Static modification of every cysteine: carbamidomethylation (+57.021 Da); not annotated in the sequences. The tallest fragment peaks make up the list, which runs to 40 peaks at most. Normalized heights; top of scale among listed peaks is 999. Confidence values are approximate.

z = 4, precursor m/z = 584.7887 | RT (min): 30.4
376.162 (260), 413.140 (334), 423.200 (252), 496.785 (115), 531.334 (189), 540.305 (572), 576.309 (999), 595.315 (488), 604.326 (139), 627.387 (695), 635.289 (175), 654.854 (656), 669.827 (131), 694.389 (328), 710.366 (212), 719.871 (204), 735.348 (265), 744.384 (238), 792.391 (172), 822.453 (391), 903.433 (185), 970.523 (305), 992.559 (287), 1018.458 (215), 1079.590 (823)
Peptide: MKYPDYTETQSGLQYKDLR (0.99)
Mods: none | Chemical formula: C103H158N26O34S | Backbone bonds with an ion: 9 of 18
Labelled peaks:
376.162 260 none
413.140 334 none
423.200 252 b3
496.785 115 y8++
531.334 189 y4
540.305 572 y9++
576.309 999 none
595.315 488 y10-H2O++
604.326 139 y10++
627.387 695 none
635.289 175 b5
654.854 656 y11++
669.827 131 none
694.389 328 y5
710.366 212 y12-H2O++
719.871 204 none
735.348 265 none
744.384 238 none
792.391 172 none
822.453 391 y6
903.433 185 none
970.523 305 none
992.559 287 y8
1018.458 215 none
1079.590 823 y9

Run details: Sample species: Arabidopsis thaliana. Sample conditions: strain: Col-0; time: 2.5 weeks growth; medium: soil, 16 hour photoperiod. The proteins underwent trypsin digestion. Instrument = Q Exactive.